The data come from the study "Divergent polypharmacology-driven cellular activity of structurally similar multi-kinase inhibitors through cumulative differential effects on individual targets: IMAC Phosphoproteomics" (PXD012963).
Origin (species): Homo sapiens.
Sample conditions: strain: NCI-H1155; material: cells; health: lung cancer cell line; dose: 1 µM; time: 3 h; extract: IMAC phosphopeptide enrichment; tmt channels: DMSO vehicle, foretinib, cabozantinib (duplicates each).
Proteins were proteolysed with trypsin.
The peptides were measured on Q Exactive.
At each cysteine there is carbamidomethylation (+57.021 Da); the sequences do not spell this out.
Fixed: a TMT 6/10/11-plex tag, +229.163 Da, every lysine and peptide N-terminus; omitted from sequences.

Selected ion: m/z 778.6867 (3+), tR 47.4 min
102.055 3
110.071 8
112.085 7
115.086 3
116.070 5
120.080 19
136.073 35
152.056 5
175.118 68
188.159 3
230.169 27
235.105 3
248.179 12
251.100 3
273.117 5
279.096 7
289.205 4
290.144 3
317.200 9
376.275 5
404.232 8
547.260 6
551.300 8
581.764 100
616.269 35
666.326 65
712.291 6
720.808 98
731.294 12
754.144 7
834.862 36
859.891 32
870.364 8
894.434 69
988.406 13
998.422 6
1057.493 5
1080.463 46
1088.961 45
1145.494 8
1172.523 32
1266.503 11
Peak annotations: y1 +R 175.12 | y2 +D 290.14 | y4 +YY 616.27 | y5 +D 731.29 | y8^2 +FQR 581.76 | y10^2 +YD 720.81 | y12^2 +LD 834.86 | b1 +S 317.20 | b2 +S 404.23 | b3 +F 551.30 | b4 +D 666.33 | b6 +LD 894.43 | b7 +Y 1057.49 | b8 +D 1172.52 | b12^2 859.89 | b15^2 +YYD 1080.46 | y2-NH3 273.12 | y6-NH3 870.36 | y7-NH3 998.42 | y8-NH3 1145.49 | y10-NH3^2 712.29 | a1 289.21 | SF internal 235.11 | DY-CO internal 251.10 | DY internal 279.10 | DFQR internal 547.26 | Imm-R-NH3 112.09 | Imm-F 120.08 | Imm-Y 136.07 | tag ion 230.17
Putative peptide: SSFDLDYDFQRDYYDR 0.99
Formula: C102[13C]4H145N24[15N]O35 | Theoretical neutral mass: 2333.0439 Da | Mass error: -2.4 ppm | Explained intensity: 87% | Bonds covered: 11 of 15 | From protein: Heterogeneous nuclear ribonucleoproteins C1/C2 (HNRNPC, P07910) | Location: 120-135 | Organism: Homo sapiens